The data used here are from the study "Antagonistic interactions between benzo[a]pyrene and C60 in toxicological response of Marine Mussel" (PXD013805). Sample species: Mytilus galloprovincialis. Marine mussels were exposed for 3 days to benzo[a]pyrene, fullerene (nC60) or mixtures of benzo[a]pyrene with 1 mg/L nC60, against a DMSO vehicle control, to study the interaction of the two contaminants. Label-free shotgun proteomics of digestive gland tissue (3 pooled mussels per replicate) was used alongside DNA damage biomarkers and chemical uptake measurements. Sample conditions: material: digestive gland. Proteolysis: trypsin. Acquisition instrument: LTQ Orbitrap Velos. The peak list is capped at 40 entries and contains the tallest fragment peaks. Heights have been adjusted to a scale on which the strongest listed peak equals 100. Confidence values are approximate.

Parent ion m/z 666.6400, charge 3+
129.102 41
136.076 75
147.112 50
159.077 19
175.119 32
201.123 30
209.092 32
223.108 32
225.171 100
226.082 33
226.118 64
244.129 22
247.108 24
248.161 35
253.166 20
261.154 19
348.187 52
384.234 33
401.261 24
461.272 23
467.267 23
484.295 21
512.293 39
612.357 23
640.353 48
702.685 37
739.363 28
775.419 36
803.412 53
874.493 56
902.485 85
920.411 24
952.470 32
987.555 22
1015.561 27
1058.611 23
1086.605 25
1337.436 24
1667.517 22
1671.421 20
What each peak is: y1 +K at 147.112, y2 +N at 261.154, y3 +S at 348.187, y4 +I at 461.272, y6 +YD at 739.363, y9 +GGV at 952.470, y17^2+ at 920.411, b2 +GT at 159.077, y1-H2O at 129.102, y2-NH3 at 244.129, imm. Y at 136.076
ID: GTDGENTENKGGVYDISNK
Match probability: 90%
Modified residues: none
Elemental formula: C81H128N24O35
Monoisotopic mass: 1996.8974 Da
Precursor error: +0.4 ppm
Share of listed intensity explained: 27%
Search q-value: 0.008
From protein: Creatine kinase (MGAL_10B074657, A0A8B6CKS3)
Position in protein: 535-553
Neutral mass: 1996.898 Da